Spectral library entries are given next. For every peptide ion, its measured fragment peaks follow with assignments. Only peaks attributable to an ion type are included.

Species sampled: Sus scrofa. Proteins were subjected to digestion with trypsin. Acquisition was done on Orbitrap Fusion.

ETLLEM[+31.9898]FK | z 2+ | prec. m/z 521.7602
102.056,9 [a1+]; 104.054,9 [Imm-M]; 120.082,53 [Imm-F]; 129.104,23 [y1-H2O+]; 130.088,12 [y1-NH3+]; 147.114,26 [y1+]; 187.146,11 [int TL-CO]; 199.183,35 [int LL-CO];
203.105,13 [a2+]; 213.089,28 [b2-H2O+]; 215.141,9 [int TL]; 227.178,27 [int LL]; 231.100,10 [b2+]; 243.137,9 [int LE]; 275.073,6 [int EM[+31.9898]-H2O]; 293.084,13 [int EM[+31.9898]];
294.185,35 [y2+]; 326.175,16 [b3-H2O+]; 406.170,24 [int LEM[+31.9898]]; 457.218,51 [y3+]; 568.252,56 [y4-H2O+]; 586.263,92 [y4+]; 699.349,100 [y5+]; 812.434,44 [y6+]
Estimated confidence: 0.90

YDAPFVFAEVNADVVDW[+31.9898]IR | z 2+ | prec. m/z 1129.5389
175.120,8 [y1+]; 217.136,12 [int PF-CO]; 245.131,25 [int PF]; 247.146,3 [int FV]; 279.101,9 [b2+]; 288.206,4 [y2+]; 316.169,4 [int APF]; 344.201,21 [int PFV];
350.139,7 [b3+]; 415.238,7 [int APFV]; 431.199,6 [int DAPF]; 489.251,11 [y3-NH3+]; 491.271,9 [int PFVF]; 506.278,16 [y3+]; 562.310,8 [int PFVFA]; 594.265,8 [b5+];
621.305,13 [y4+]; 665.339,6 [a6+]; 691.355,8 [int PFVFAE]; 693.334,8 [b6+]; 720.378,13 [y5+]; 819.445,23 [y6+]; 840.402,7 [b7+]; 934.474,18 [y7+];
954.985,5 [y16++]; 1005.510,20 [y8+]; 1102.534,4 [y9-NH3+]; 1119.555,62 [y9+]; 1218.624,46 [y10+]; 1329.648,9 [y11-H2O+]; 1347.668,49 [y11+]; 1418.705,75 [y12+];
1548.755,4 [y13-NH3+]; 1565.775,100 [y13+]; 1664.844,19 [y14+]; 1811.904,5 [y15+]; 1908.962,3 [y16+]
Estimated confidence: 0.90